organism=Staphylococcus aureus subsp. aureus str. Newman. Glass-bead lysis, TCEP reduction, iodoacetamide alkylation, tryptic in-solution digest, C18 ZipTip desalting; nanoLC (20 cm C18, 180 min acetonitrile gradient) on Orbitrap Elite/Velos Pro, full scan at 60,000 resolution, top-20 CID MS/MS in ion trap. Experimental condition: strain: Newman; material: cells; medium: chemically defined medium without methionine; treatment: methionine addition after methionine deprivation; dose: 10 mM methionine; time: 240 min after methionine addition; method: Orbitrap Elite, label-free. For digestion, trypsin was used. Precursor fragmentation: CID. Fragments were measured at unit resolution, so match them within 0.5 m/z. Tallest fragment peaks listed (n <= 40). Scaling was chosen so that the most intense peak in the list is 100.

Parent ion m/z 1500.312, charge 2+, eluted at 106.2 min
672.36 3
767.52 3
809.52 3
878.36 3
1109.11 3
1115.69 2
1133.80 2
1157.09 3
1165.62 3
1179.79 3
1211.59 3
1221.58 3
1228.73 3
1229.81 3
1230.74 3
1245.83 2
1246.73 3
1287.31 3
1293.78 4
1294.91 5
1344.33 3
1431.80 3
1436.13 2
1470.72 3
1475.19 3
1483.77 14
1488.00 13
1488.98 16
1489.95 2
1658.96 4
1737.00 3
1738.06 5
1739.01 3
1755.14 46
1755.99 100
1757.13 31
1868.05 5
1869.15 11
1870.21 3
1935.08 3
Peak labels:
m/z 672.36: y6
m/z 809.52: y7
m/z 1179.79: y10
m/z 1293.78: y11
m/z 1488.00: y13
m/z 1755.14: y16
m/z 1868.05: y17
m/z 1229.81: y22^2
m/z 1245.83: b11
m/z 1470.72: y13-17
m/z 1737.00: y16-18
m/z 1738.06: y16-17
m/z 767.52: b7-17
m/z 1115.69: b10-17
m/z 1228.73: b11-17
m/z 1488.98: y13 M+1
m/z 1739.01: y16-17 M+1
Suggested sequence: LSNNIEINAYIPGIGHNLQEHSVVLVR
Est. probability: 90%
Other possibilities: none found
Modifications: none | Chemical formula: C133H215N39O40 | Theoretical neutral mass: 2998.5989 Da | Share of listed intensity explained: 36% | Cleavages seen: 8 of 26 | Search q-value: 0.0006 | Protein's organism: Staphylococcus aureus | Precursor neutral mass: 2998.609 Da